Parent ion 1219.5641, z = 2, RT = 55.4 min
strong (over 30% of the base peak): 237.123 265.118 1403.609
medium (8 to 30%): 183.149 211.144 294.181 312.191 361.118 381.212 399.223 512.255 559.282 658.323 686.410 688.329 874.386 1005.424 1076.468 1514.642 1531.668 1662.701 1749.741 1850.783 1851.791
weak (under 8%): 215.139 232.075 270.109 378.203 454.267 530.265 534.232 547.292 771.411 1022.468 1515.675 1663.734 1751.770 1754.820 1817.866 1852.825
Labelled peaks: 559.28 is y5; 688.33 is y6; 874.39 is y8; 1005.42 is y9; 1076.47 is y10; 1403.61 is y13; 1531.67 is y14; 1662.70 is y15; 1749.74 is y16; 1850.78 is y17; 265.12 is b2; 378.20 is b3; 1514.64 is y14-NH3; 237.12 is a2; 183.15 is internal-LP-CO; 211.14 is internal-LP; 215.14 is internal-LT; 294.18 is internal-PLT-H2O; 312.19 is internal-PLT; 399.22 is internal-PLTS; 530.27 is internal-PLTSM; 658.32 is internal-PLTSMQ; 1851.79 is y17 iso1
Rank 1: TYLPLTSMQPTEAMGEEPSRAE
Reliability: almost certain
Mods: none
Calculated mass: 2437.1141 Da
Precursor error: -0.2 ppm
Intensity explained: 79%
Source protein: Intercellular adhesion molecule 3 (ICAM3, P32942)
Position in protein: 526-547
Taxon: Homo sapiens
Measured neutral mass: 2437.114 Da

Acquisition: The origin of the sample is Homo sapiens. Fragmentation was done with HCD.